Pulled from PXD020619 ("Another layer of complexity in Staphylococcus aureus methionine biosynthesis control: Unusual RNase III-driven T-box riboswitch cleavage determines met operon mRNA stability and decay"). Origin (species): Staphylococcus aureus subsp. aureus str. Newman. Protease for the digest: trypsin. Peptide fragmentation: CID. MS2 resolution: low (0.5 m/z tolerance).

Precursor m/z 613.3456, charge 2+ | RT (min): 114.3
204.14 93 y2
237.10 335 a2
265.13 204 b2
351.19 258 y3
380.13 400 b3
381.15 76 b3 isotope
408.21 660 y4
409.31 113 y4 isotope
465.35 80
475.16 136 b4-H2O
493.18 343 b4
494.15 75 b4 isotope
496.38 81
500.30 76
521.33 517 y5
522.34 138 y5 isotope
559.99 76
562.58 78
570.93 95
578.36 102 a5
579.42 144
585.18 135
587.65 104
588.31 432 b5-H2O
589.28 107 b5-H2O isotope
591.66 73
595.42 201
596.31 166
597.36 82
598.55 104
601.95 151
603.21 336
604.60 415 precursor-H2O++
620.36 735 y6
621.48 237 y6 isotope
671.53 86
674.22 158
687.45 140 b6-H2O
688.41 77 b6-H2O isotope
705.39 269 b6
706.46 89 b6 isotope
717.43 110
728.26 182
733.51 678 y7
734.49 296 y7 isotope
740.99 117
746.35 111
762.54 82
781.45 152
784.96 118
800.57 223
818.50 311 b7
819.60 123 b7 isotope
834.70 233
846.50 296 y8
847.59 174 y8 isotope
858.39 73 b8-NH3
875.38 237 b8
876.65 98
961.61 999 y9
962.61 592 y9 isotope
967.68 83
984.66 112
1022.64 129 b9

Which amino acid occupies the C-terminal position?
Lysine, written K.

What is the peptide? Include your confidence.
  TYDLIVIGFGK: near certain